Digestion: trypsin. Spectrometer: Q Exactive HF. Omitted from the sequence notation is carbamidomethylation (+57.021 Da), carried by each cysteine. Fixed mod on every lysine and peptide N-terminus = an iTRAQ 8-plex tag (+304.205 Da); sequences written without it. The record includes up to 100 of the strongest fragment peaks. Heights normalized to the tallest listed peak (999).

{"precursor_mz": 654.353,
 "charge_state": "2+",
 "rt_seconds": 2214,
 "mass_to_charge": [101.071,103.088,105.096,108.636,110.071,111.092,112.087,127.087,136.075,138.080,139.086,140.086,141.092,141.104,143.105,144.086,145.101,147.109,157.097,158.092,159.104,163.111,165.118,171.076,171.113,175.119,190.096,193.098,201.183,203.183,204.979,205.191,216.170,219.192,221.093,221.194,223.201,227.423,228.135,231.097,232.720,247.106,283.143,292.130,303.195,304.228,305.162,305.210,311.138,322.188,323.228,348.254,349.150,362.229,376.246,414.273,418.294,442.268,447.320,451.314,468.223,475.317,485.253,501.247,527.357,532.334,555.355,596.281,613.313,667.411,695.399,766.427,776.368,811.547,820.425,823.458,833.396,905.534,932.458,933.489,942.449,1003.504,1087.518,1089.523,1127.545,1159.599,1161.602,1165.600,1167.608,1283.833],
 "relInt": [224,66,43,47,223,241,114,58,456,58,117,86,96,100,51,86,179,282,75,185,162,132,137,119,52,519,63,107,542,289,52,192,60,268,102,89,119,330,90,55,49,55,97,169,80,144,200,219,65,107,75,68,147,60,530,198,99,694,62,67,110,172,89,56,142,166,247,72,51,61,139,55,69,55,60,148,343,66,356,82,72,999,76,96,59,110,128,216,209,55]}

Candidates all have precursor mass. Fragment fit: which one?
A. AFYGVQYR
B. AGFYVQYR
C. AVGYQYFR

Answer: C
The number of matched b and y ions is 3 for A, 3 for B and 12 for C.

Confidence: 99%
Labelled peaks:
- 101.071: imm Q
- 112.087: imm R-NH3
- 136.075: imm Y
- 158.092: y1-NH3+
- 175.119: y1+
- 305.162: y2-NH3+
- 305.210: whole tag
- 322.188: y2+
- 348.254: a1+
- 349.150: internal GYQ
- 376.246: b1+
- 447.320: a2+
- 468.223: y3-NH3+
- 475.317: b2+
- 485.253: y3+
- 532.334: b3+
- 596.281: y4-NH3+
- 613.313: y4+
- 695.399: b4+
- 776.368: y5+
- 823.458: b5+
- 833.396: y6+
- 932.458: y7+